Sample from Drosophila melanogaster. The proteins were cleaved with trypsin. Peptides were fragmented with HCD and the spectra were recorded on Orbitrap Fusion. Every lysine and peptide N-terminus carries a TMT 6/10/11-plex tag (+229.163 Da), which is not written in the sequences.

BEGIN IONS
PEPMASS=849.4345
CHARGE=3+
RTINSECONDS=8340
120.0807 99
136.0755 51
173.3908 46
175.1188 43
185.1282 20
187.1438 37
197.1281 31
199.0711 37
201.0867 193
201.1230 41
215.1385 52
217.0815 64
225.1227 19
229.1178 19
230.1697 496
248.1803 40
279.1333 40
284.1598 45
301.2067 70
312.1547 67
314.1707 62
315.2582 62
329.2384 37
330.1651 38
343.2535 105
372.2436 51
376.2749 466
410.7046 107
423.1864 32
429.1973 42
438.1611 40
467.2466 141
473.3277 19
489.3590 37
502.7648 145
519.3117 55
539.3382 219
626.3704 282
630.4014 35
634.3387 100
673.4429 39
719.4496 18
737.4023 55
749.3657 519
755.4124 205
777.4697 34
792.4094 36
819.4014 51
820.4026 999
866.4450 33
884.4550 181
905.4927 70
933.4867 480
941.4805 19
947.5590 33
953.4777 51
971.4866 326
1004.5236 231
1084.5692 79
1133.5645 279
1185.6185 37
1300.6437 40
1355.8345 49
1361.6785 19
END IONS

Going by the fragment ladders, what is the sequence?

Charge 3+ and m/z 849.4345 put the neutral mass of the precursor at 2545.282 Da.

y series, read from the C-terminus, starting from water plus a proton (19.018):
y1 376.2749: +357.2571 = K(+229.16)
y2 539.3382: +163.0633 = Y
y3 626.3704: +87.0322 = S
y4 755.4124: +129.0420 = E
y5 884.4550: +129.0426 = E
y6 971.4866: +87.0316 = S
y7 1084.5692: +113.0826 = L/I
y8 1185.6185: +101.0493 = T
y9 1300.6437: +115.0252 = D
Interval from the last y ion to the full peptide (MH+): 1245.65 = a gap (residues unknown)

b fragments, read from the N-terminus, starting with one proton (1.007):
b1 301.2067: +300.1994 = A with the terminal +229.16
b2 372.2436: +71.0369 = A
b3 519.3117: +147.0681 = F
b4 634.3387: +115.0270 = D
b5 749.3657: +115.0270 = D
b6 820.4026: +71.0369 = A
b7 933.4867: +113.0841 = L/I
b8 1004.5236: +71.0369 = A
b9 1133.5645: +129.0409 = E
b11 1361.6785: +228.1140 = a gap that may be D + L/I, or E + V (this step gives no order)

The complement of y 1300.6437 lies 113.09 from b 1133.5645: L/I

The assignment is AAFDDAIAELDTLSEESYK, and calculation gives its mass as 2545.284 Da. The ladders do not distinguish L from I.

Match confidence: 0.99
Peak assignments: 376.27 = y1 +K | 539.34 = y2 +Y | 626.37 = y3 +S | 755.41 = y4 +E | 884.46 = y5 +E | 971.49 = y6 +S | 1084.57 = y7 +L | 1185.62 = y8 +T | 1300.64 = y9 +D | 301.21 = b1 +A | 372.24 = b2 +A | 519.31 = b3 +F | 634.34 = b4 +D | 749.37 = b5 +D | 820.40 = b6 +A | 933.49 = b7 +I | 1004.52 = b8 +A | 1133.56 = b9 +E | 1361.68 = b11 +LD | 737.40 = y4-H2O | 866.45 = y5-H2O | 953.48 = y6-H2O | 792.41 = a6 | 905.49 = a7 | 185.13 = int(AI) | 187.14 = int(TL-CO) | 197.13 = int(TL-H2O) | 199.07 = int(DT-H2O) | 201.09 = int(AE) | 201.12 = int(LS) | 215.14 = int(TL) | 217.08 = int(DT) | 229.12 = int(LD) | 312.15 = int(LDT-H2O) | 314.17 = int(IAE) | 330.17 = int(LDT) | 429.20 = int(AELD) | 120.08 = Imm-F | 136.08 = Imm-Y | 230.17 = whole tag